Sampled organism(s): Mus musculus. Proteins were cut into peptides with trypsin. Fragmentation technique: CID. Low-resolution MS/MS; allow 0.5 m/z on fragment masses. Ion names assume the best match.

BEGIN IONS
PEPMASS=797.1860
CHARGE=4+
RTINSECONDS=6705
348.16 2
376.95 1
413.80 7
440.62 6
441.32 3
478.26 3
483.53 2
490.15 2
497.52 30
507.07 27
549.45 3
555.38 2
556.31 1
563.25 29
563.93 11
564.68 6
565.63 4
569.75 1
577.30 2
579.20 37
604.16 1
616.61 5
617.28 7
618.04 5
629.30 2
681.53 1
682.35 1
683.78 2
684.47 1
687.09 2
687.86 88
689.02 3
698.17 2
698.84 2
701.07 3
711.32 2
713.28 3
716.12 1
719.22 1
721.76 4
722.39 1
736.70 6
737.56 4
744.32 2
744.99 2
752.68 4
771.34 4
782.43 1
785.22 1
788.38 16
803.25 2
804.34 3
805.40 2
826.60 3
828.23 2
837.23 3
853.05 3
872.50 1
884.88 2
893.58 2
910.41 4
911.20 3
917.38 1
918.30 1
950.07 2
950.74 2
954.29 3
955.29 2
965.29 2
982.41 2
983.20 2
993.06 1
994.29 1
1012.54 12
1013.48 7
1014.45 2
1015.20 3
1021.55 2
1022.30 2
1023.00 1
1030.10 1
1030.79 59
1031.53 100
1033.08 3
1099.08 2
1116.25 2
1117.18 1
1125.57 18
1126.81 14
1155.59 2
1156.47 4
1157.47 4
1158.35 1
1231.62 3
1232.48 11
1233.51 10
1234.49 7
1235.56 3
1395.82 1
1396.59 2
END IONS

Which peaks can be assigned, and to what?
* 853.05 = y12++
* 910.41 = y13++
* 982.41 = y15++
* 1030.79 = y16++
* 687.86 = y16+++
* 1116.25 = y18++
* 826.60 = b6+
* 1012.54 = b8+
* 507.07 = b8++
* 1125.57 = b9+ or y7-H2O+
* 1013.48 = b8+ M+1

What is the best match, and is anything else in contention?
[+229.1629]-VLLSAIEGIPGSDYVNANYIDGYRK[+229.1629] [99%]

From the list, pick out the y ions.
y12, y13, y15, y16 and y18.

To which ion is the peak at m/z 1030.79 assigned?
The ion at m/z 1030.79 is y16++, corresponding to the last 16 residues (PGSDYVNANYIDGYRK), charge 2+.